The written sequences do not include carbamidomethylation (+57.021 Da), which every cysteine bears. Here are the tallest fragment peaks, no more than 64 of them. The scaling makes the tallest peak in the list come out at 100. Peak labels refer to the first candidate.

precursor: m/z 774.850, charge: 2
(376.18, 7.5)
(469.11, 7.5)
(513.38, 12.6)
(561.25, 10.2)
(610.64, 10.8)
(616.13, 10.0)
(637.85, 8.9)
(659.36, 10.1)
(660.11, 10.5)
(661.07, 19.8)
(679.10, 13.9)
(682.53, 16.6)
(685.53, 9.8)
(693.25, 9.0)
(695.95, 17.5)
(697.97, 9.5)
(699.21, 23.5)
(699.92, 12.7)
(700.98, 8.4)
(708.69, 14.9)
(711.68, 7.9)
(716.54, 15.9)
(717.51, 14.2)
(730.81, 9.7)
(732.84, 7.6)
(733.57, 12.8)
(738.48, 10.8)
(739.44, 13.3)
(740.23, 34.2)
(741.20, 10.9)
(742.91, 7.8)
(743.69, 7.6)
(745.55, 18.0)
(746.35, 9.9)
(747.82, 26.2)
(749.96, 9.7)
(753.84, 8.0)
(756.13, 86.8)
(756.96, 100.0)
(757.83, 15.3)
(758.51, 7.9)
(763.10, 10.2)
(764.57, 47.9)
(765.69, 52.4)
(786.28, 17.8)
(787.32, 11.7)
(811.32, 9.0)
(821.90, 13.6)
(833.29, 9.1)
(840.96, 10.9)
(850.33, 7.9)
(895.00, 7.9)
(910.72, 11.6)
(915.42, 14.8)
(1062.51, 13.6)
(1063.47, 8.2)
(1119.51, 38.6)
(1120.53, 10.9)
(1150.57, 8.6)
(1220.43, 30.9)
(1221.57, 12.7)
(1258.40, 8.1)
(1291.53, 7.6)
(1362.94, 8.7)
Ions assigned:
* 513.38 = y5
* 699.21 = y7
* 786.28 = y8
* 915.42 = y9
* 1062.51 = y10
* 1119.51 = y11
* 1220.43 = y12
* 1291.53 = y13
* 695.95 = y14^2+
* 850.33 = b9
* 469.11 = b6-18
* 765.69 = parent-18^2+
* 787.32 = y8 isotope
* 1063.47 = y10 isotope
* 1120.53 = y11 isotope
* 1221.57 = y12 isotope
Peptide candidates:
1. GTVATGFESDASGHVN (0.99)
Modifications: none | Theoretical neutral mass: 1547.6852 Da | Cleavages seen: 9 of 15 | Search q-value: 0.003 | From protein: monodehydroascorbate reductase (NADH) (KP509_33G027500, A0A8T2QPE0) | Location: 225-240 | Species: Ceratopteris richardii | Precursor neutral mass: 1547.685 Da

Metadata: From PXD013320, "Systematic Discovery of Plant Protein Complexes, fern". The biological source of the sample is Ceratopteris richardii. Sample conditions: run type: fraction series; material: frond extract; extract: native extract, size exclusion chromatography. Digestion enzyme: trypsin. Measurements were performed with Orbitrap Fusion as the instrument. Expect fragment mass errors of up to 0.5 m/z.